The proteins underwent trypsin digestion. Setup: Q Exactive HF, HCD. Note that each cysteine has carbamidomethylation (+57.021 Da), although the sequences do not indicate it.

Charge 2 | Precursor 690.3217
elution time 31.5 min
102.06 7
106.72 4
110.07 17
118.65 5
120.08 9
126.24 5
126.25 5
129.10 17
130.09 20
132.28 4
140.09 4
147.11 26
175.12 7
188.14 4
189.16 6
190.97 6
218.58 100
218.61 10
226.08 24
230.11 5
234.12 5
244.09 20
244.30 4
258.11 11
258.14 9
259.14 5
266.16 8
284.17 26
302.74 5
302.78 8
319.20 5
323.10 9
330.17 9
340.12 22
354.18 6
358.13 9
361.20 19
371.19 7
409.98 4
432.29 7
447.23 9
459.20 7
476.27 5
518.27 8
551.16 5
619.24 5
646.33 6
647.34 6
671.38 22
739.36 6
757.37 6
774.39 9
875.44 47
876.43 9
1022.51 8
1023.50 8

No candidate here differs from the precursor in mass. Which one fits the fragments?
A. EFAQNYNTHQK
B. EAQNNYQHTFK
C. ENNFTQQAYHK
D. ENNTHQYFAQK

Selected: C, ENNFTQQAYHK.

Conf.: 0.99
Fragment matches:
102.06 → a1
110.07 → Imm-H
120.08 → Imm-F
129.10 → y1-H2O
130.09 → y1-NH3
147.11 → y1
226.08 → b2-H2O
230.11 → int TQ
244.09 → b2
266.16 → y2-H2O
284.17 → y2
340.12 → b3-H2O
358.13 → b3
447.23 → y3
518.27 → y4
646.33 → y5
757.37 → y6-NH3
774.39 → y6
875.44 → y7
1022.51 → y8